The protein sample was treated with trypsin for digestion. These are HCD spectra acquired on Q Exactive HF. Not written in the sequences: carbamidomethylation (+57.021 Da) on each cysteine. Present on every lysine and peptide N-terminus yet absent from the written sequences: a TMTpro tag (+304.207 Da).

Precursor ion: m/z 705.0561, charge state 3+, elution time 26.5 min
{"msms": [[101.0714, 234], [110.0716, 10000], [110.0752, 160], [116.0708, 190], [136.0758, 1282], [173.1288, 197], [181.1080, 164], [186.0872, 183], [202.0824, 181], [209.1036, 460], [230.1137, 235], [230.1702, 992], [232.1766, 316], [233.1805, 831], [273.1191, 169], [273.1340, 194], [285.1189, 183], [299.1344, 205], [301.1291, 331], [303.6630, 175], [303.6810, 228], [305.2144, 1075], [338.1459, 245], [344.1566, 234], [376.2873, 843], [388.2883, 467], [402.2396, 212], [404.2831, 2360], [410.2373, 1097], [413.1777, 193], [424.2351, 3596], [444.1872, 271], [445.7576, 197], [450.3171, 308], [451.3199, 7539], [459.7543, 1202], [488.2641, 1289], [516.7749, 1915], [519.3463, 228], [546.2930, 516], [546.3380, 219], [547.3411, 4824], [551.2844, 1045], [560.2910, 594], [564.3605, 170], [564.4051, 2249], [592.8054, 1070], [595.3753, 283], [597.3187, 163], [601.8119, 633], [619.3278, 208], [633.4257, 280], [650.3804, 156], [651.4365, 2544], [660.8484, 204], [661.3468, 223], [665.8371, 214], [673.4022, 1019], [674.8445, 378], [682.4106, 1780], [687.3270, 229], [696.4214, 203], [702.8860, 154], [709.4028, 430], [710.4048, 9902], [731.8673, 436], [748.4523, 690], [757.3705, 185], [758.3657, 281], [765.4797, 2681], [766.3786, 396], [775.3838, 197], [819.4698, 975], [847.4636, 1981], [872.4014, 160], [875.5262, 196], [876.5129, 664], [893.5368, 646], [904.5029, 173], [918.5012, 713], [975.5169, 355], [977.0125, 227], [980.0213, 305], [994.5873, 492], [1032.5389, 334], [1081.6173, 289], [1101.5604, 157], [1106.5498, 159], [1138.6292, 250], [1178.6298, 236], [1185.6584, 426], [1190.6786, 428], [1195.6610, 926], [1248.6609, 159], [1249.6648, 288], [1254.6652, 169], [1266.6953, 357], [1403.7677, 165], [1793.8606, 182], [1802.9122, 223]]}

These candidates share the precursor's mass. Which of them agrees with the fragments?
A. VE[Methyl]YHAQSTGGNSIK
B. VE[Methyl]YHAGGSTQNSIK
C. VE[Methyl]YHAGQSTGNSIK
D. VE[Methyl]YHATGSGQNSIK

Option B, VE[Methyl]YHAGGSTQNSIK. A count of matched b and y ions gives 17 for A, 26 for B, 20 for C and 18 for D.

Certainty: high, 90%
Marked peaks: 451.3199: y1 | 564.4051: y2 | 651.4365: y3 | 765.4797: y4 | 893.5368: y5 | 994.5873: y6 | 1081.6173: y7 | 1138.6292: y8 | 1195.6610: y9 | 1266.6953: y10 | 1403.7677: y11 | 404.2831: b1 | 547.3411: b2 | 710.4048: b3 | 847.4636: b4 | 424.2351: b4²⁺ | 918.5012: b5 | 459.7543: b5²⁺ | 975.5169: b6 | 488.2641: b6²⁺ | 1032.5389: b7 | 516.7749: b7²⁺ | 560.2910: b8²⁺ | 674.8445: b10²⁺ | 731.8673: b11²⁺ | 775.3838: b12²⁺ | 633.4257: y3-H2O | 748.4523: y4-NH3 | 875.5262: y5-H2O | 876.5129: y5-NH3 | 1178.6298: y9-NH3 | 1249.6648: y10-NH3 | 1101.5604: b8-H2O | 551.2844: b8-H2O²⁺ | 601.8119: b9-H2O²⁺ | 665.8371: b10-H2O²⁺ | 766.3786: b12-H2O²⁺ | 376.2873: a1 | 519.3463: a2 | 682.4106: a3 | 819.4698: a4 | 181.1080: int. HA-CO | 186.0872: int. AGG | 202.0824: int. NS | 209.1036: int. HA | 230.1137: int. TQ | 273.1191: int. AGGS | 273.1340: int. YH-CO | 301.1291: int. YH | 344.1566: int. TQN | 444.1872: int. E[Methyl]YH | 101.0714: imm Q | 110.0716: imm H | 136.0758: imm Y | 305.2144: tag ion